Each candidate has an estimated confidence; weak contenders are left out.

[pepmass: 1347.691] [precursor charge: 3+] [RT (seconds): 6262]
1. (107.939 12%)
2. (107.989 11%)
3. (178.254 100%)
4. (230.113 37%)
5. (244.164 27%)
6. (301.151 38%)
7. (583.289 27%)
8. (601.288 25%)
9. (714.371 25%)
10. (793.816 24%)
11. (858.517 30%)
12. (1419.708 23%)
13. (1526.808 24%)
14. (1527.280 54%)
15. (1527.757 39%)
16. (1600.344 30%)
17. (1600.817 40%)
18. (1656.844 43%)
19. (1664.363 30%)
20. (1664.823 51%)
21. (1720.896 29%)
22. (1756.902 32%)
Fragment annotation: 1656.84 b16-H2O | 301.15 b3 | 230.11 b2 | 858.52 y7 | 1600.34 y29^2 | 1664.36 y30^2 | 1720.90 y31^2 | 583.29 b7-H2O | 244.16 y2 | 601.29 b7 | 714.37 b8 | 1526.81 y28^2 | 1419.71 y26^2
First choice: TQAASAAIQFTIDQEVADQAATHIASVSELDRPVYVPK 60%

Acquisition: Experimental condition: organism: Saccharomyces cerevisiae. Peptides were generated by digestion with trypsin. Fragmentation was carried out by HCD.